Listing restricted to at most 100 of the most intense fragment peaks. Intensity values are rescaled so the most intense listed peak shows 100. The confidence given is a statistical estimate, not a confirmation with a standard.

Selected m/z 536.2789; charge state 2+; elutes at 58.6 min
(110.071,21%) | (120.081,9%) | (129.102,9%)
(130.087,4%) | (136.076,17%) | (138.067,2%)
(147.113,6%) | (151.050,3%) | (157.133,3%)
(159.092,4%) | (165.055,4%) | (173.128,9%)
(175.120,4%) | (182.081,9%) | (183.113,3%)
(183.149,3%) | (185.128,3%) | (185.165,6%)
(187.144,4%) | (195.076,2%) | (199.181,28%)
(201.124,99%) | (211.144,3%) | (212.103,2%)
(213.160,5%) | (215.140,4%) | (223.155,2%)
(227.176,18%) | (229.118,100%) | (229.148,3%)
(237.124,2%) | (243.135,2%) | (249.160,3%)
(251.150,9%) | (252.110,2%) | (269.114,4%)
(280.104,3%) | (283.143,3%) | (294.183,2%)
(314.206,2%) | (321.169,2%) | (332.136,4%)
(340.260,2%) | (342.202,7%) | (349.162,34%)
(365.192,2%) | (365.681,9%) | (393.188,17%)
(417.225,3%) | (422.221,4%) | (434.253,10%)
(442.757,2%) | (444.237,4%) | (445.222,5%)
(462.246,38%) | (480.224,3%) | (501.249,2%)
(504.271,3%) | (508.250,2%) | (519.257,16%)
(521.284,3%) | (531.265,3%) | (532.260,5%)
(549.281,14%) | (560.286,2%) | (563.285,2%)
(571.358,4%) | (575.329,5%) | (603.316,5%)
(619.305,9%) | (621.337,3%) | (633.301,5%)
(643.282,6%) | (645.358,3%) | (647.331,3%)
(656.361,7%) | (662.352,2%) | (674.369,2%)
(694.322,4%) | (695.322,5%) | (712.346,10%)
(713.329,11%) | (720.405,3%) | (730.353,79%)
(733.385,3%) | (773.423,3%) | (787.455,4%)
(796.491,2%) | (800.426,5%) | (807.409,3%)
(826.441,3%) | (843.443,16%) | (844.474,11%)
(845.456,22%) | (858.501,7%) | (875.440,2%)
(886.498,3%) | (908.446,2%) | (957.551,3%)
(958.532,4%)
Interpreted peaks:
- 110.071: imm(H)
- 136.076: imm(Y)
- 182.081: y1
- 183.149: IP-CO internal
- 199.181: LI-CO internal
- 201.124: a2
- 211.144: IP internal
- 212.103: PN internal
- 223.155: HL-CO internal
- 227.176: LI internal
- 229.118: b2
- 251.150: HL internal
- 252.110: NH internal
- 269.114: y2
- 314.206: a3
- 342.202: b3
- 349.162: PNH internal
- 365.192: NHL internal
- 365.681: y6++
- 422.221: y7++
- 462.246: IPNH internal
- 501.249: y4-H2O
- 519.257: y4
- 549.281: PNHLS internal
- 633.301: y5
- 712.346: y6-H2O
- 713.329: y6-NH3
- 730.353: y6
- 843.443: y7
Peptide matches: {"DLIPNHLSY": "99%"}
Modifications: none
Bond coverage: 6 of 8
Specificity: one end was not made by the enzyme
Order not fixed by the main ion series: D1-L2, H6-L7

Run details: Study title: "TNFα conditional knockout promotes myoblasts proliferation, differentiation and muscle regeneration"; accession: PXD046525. The sample material stems from Mus musculus. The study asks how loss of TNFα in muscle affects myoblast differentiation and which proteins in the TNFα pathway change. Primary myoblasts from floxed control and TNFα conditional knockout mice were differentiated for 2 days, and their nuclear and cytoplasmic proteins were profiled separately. Sample conditions: material: primary myoblasts; genotype: floxed control (Tnf flox); time: 2 days differentiation; extract: cytoplasmic protein fraction. Enzyme: trypsin. Recorded with HCD fragmentation (instrument: Orbitrap Exploris 480).